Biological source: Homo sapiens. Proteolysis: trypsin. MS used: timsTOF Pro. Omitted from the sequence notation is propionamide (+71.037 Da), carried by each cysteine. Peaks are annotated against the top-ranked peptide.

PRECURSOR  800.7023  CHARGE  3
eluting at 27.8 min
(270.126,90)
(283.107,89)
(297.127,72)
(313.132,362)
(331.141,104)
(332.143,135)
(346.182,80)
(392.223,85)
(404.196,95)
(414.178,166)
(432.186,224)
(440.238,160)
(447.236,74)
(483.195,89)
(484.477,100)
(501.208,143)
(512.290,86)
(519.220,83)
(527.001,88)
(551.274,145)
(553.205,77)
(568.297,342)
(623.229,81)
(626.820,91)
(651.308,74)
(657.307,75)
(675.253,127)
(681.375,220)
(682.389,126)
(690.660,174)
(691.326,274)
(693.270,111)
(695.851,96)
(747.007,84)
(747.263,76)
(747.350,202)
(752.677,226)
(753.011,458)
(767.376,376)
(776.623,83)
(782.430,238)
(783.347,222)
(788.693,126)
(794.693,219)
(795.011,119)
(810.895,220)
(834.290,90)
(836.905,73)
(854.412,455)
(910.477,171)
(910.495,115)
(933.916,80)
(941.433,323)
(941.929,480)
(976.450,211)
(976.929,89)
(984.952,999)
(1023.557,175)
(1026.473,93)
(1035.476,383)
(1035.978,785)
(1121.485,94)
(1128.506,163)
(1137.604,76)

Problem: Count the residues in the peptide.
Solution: It has 21 residues.

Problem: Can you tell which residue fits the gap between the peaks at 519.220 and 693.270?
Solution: Delta = 174.050; match: cysteine (C) with propionamide (residue mass 174.046).

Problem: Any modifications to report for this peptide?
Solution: Modifications to report: none.

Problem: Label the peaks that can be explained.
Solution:
440.24 → y3 +HQR
568.30 → y4 +Q
681.38 → y5 +I
782.43 → y6 +T
910.48 → y7 +Q
1023.56 → y8 +I
512.29 → y8^2
1137.60 → y9 +N
626.82 → y10^2 +D
767.38 → y13^2 +GSH
810.90 → y14^2 +S
854.41 → y15^2 +S
941.43 → y16^2 +C
984.95 → y17^2 +S
1035.48 → y18^2 +T
1128.51 → y19^2 +W
752.68 → y19^3
331.14 → b3 +GSW
432.19 → b4 +T
519.22 → b5 +S
693.27 → b6 +C
551.27 → y4-17
447.24 → y7-17^2
976.45 → y17-17^2
1026.47 → y18-18^2
313.13 → b3-18
414.18 → b4-18
501.21 → b5-18
675.25 → b6-18
623.23 → b12-18^2
404.20 → a4
794.69 → precursor-18^3
795.01 → precursor-17^3
753.01 → y19^3 isotope
941.93 → y16^2 isotope
1035.98 → y18^2 isotope

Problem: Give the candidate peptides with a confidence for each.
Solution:
- GSWTSCSSGSHDNIQTIQHQR 99%